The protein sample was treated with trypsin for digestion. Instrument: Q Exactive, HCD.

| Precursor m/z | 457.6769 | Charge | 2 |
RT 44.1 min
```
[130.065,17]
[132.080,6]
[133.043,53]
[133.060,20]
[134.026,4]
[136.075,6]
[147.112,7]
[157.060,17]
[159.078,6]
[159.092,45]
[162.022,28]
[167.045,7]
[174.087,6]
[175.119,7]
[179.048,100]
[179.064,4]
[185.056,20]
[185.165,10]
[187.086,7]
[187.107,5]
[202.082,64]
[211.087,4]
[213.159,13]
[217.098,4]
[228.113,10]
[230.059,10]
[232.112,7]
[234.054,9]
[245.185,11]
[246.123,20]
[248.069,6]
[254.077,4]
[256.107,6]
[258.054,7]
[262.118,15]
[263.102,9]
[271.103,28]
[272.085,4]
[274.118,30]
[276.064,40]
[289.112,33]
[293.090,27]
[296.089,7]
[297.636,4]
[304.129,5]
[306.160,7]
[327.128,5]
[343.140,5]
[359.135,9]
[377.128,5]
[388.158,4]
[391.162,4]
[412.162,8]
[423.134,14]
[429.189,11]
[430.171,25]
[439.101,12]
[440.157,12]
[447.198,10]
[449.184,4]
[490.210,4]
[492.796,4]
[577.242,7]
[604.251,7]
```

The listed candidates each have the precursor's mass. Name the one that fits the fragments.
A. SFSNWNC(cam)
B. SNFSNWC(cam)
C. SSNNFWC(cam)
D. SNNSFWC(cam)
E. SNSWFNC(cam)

Best fit: E

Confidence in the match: firm
Peaks accounted for:
133.043: imm. C(cam)
159.092: imm. W
174.087: a2
179.048: y1
185.056: b2-NH3
202.082: b2
246.123: int. SW-CO
256.107: int. SW-H2O
262.118: int. FN
271.103: b3-H2O
272.085: b3-NH3
274.118: int. SW
276.064: y2-NH3
289.112: b3
293.090: y2
388.158: int. NSW
423.134: y3-NH3
440.157: y3
604.251: b5-H2O